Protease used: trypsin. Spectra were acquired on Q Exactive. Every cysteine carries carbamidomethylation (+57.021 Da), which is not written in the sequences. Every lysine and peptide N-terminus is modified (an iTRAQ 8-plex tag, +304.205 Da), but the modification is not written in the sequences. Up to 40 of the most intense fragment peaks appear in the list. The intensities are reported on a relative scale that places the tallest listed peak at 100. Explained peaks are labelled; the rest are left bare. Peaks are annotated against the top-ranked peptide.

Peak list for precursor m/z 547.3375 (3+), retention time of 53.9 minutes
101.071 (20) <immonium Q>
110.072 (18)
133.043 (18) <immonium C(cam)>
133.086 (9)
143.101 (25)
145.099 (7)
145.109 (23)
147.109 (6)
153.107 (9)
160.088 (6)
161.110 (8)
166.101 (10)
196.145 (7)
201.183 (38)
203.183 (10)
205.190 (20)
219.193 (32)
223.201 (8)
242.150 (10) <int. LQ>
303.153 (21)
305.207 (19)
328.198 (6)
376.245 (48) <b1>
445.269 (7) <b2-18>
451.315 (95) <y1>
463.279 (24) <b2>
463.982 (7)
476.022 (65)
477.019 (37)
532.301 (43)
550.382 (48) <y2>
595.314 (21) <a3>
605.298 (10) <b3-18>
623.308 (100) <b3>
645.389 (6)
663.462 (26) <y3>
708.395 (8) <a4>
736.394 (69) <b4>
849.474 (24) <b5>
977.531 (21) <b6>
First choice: ASCILQLVK - firm, 99%
Modifications: only the fixed ones
Monoisotopic mass: 1638.9952 Da
Precursor neutral mass: 1638.991 Da